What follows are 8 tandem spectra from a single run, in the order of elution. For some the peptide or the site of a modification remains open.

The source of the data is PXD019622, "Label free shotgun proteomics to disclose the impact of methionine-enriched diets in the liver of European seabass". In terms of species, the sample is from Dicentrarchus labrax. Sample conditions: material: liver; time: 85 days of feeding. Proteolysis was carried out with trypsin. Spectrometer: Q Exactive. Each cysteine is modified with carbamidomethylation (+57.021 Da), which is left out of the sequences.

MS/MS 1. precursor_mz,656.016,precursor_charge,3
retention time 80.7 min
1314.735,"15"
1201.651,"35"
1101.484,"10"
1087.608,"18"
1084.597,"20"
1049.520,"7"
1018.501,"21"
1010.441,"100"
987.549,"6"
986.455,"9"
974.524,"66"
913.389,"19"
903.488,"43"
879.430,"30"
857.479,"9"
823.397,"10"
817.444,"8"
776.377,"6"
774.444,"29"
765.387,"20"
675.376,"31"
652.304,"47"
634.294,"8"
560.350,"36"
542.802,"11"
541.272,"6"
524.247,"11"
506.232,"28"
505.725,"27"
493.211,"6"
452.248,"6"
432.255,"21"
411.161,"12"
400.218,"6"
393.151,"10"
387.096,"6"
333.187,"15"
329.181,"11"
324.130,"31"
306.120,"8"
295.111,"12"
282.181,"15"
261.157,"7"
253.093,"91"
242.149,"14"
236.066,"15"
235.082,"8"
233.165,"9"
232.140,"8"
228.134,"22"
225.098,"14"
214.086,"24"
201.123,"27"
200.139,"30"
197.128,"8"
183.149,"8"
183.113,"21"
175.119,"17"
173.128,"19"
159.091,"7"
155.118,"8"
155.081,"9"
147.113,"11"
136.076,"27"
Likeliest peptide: DHASIQINIAEVDKVTGR
Estimated confidence: near certain
Modified residues: none
Matched intensity: 65%
Assignments: 253.09 (b2) | 974.52 (y9) | 652.30 (b6) | 903.49 (y8) | 560.35 (y5) | 1201.65 (y11) | 675.38 (y6) | 324.13 (b3) | 879.43 (b8) | 200.14 (IN-CO internal) | 774.44 (y7) | 506.23 (b5-H2O) | 201.12 (SI internal) | 228.13 (IN internal) | 432.26 (y4) | 183.11 (SI-H2O internal) | 765.39 (b7) | 173.13 (SI-CO internal) | 1087.61 (y10) | 175.12 (y1) | 333.19 (y3) | 1314.74 (y12) | 225.10 (a2) | 242.15 (IQ internal) | 411.16 (b4) | 329.18 (SIQ internal) | 524.25 (b5) | 393.15 (b4-H2O) | 857.48 (y16++) | 235.08 (b2-H2O) | 232.14 (y2) | 634.29 (b6-H2O) | 306.12 (b3-H2O) | 400.22 (ASIQ internal) | 452.25 (y8++)

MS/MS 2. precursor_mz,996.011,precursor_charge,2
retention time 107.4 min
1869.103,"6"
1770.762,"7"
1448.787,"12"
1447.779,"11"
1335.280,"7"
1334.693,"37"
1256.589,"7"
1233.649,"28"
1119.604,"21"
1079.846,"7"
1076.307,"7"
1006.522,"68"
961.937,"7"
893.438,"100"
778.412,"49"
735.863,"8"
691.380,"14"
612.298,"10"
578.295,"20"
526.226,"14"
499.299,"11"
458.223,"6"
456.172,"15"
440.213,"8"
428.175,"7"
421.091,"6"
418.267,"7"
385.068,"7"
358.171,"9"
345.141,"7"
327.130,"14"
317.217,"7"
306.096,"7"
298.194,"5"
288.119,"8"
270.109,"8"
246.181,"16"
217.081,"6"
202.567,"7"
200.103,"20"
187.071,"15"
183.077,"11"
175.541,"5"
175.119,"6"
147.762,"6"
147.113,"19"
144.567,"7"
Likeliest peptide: unidentified

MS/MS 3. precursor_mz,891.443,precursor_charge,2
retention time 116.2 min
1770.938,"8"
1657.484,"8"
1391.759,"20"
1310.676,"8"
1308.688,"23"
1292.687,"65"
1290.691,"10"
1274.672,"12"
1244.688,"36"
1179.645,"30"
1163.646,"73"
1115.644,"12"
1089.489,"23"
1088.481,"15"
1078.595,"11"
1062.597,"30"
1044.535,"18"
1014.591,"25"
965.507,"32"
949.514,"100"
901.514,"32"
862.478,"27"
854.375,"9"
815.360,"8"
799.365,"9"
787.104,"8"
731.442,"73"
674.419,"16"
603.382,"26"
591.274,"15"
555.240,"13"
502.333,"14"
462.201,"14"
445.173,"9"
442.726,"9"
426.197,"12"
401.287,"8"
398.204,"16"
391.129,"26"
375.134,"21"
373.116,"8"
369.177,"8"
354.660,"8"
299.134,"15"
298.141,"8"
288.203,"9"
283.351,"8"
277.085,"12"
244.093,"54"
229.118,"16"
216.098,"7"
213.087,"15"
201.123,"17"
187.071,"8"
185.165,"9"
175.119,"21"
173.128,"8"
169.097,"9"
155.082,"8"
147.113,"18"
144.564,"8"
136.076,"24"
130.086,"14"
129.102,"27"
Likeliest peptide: no confident match

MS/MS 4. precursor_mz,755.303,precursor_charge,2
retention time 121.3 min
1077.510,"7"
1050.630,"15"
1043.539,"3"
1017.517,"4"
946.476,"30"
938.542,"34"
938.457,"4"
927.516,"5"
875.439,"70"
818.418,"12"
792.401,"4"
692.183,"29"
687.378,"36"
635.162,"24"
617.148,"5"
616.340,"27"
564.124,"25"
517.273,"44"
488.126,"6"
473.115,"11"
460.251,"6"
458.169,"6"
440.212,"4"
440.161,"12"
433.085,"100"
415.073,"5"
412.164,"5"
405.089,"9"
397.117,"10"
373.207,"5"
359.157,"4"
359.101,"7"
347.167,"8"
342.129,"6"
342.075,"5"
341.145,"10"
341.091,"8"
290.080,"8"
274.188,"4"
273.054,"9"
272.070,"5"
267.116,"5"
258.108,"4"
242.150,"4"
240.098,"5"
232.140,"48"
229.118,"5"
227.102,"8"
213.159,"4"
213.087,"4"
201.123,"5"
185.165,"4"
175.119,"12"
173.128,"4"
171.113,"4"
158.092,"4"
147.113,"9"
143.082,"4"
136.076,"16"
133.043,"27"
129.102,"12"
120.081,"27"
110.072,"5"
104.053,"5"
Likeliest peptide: unassigned

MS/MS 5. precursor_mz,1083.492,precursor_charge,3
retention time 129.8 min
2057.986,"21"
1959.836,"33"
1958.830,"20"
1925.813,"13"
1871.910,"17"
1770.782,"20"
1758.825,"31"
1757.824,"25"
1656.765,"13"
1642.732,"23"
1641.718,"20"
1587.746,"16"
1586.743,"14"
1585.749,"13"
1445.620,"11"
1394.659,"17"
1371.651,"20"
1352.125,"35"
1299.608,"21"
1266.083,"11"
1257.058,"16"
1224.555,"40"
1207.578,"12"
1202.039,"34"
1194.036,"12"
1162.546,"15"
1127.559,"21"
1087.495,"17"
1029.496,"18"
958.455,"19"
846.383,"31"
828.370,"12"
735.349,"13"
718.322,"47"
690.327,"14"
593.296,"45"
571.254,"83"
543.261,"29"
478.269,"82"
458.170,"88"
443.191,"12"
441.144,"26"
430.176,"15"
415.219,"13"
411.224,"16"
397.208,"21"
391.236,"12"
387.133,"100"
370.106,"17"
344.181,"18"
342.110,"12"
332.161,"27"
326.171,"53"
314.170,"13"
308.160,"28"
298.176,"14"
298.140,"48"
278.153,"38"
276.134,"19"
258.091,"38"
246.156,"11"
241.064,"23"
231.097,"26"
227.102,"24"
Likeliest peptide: not identified

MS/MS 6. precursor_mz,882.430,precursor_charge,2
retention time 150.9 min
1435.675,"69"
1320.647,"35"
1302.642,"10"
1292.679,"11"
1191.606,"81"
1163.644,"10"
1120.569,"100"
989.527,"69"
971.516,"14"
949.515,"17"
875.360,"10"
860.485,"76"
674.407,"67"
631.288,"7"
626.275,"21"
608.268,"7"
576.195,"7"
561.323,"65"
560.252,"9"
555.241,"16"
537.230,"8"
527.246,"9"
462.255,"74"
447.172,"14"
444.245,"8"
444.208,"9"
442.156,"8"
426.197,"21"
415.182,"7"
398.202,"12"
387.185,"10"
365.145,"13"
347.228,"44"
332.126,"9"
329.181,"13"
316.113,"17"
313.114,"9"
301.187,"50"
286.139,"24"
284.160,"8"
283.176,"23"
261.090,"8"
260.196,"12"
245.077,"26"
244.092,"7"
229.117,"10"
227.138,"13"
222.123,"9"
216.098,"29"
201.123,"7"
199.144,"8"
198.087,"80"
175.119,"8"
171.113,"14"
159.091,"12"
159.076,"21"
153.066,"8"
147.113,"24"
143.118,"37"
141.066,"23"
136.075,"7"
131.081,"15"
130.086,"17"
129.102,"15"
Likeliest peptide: GTGLDEAMEWLVDSLK
Estimated confidence: near certain
Modified residues: none
Matched intensity: 85%
Assignments: 1120.57 (y9) | 1191.61 (y10) | 198.09 (b3-H2O) | 860.49 (y7) | 462.26 (y4) | 989.53 (y8) | 1435.68 (y12) | 674.41 (y6) | 561.32 (y5) | 301.19 (a4) | 347.23 (y3) | 143.12 (GL-CO internal) | 1320.65 (y11) | 216.10 (b3) | 245.08 (DE internal) | 286.14 (GLD internal) | 147.11 (y1) | 141.07 (b2-H2O) | 159.08 (b2) | 426.20 (b5-H2O) | 626.28 (b7-H2O) | 316.11 (DEA internal) | 130.09 (y1-NH3) | 555.24 (b6-H2O) | 131.08 (a2) | 129.10 (y1-H2O) | 171.11 (GL internal) | 971.52 (y8-H2O) | 447.17 (MEW internal) | 329.18 (b4) | 260.20 (y2) | 159.09 (imm. W) | 1302.64 (y11-H2O) | 229.12 (LD internal) | 387.19 (TGLD internal) | 444.21 (b5) | 560.25 (MEWL internal) | 332.13 (EAM internal) | 261.09 (ME internal) | 444.25 (y4-H2O) | 415.18 (GLDE internal) | 201.12 (SL internal)

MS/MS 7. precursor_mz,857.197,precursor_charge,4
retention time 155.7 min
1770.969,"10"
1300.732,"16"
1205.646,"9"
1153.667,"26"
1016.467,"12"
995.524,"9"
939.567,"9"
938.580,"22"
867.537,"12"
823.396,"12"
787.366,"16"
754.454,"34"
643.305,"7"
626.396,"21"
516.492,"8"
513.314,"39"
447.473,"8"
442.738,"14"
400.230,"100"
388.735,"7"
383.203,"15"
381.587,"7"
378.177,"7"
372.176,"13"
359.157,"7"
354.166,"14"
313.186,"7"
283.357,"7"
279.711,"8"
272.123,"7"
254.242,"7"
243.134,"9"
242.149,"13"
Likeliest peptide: ELEMQGVSAAEAGDLQAALQLFSQAIQILPQR
Estimated confidence: very likely
Modified residues: none
Matched intensity: 77%
Assignments: 400.23 (y3) | 513.31 (y4) | 754.45 (y6) | 1153.67 (y10) | 938.58 (y8) | 626.40 (y5) | 1300.73 (y11) | 787.37 (b7) | 383.20 (y3-NH3) | 354.17 (b3-H2O) | 242.15 (LQ internal) | 372.18 (b3) | 1016.47 (b10) | 867.54 (y7) | 243.13 (b2) | 1205.65 (y22++) | 313.19 (LQA internal) | 359.16 (SAAE internal) | 272.12 (AAE internal)

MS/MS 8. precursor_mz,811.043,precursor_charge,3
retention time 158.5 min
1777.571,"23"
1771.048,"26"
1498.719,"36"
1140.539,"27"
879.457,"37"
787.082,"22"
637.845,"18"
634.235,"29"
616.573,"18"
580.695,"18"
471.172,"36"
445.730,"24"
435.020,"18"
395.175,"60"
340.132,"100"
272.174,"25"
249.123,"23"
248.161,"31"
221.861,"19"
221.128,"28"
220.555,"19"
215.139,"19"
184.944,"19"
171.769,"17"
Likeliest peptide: TLDHSEGMSVALSSVQEDADSPR
Estimated confidence: toss-up
Assignments: 395.18 (y7++) | 272.17 (y2) | 215.14 (b2)